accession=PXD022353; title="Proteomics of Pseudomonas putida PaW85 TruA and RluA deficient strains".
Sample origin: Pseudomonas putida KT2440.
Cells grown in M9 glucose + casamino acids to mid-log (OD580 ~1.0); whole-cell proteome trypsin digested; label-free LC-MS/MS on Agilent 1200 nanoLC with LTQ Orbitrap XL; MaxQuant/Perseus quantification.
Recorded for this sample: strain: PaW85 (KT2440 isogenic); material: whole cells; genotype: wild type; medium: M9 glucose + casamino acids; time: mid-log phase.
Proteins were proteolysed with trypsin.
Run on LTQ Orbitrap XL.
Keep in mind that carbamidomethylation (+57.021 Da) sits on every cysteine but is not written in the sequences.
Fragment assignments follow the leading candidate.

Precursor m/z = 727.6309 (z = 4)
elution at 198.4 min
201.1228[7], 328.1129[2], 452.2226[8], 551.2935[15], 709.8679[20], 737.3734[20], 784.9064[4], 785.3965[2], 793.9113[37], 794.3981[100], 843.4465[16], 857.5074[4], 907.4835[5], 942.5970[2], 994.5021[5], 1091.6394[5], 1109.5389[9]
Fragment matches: 452.22: y3, 551.29: y4, 737.37: y5, 794.40: y6, 907.48: y7, 994.50: y8, 1109.54: y9, 709.87: b13++, 793.91: b15++, 843.45: b16++, 784.91: b15-H2O++, 785.40: b15-NH3++, 201.12: internal SL, 328.11: internal PDD
Proposed sequence: ALIDKAHQLTPDDPAVLDSLGWVNYR
Reliability: fairly confident, 90%
Calculated monoisotopic mass: 2906.4927 Da; Precursor mass error: +0.6 ppm; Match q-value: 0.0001; Taxon: Pseudomonas putida; Order not fixed by the main ion series: A1-D13, P14-A15, N24-R26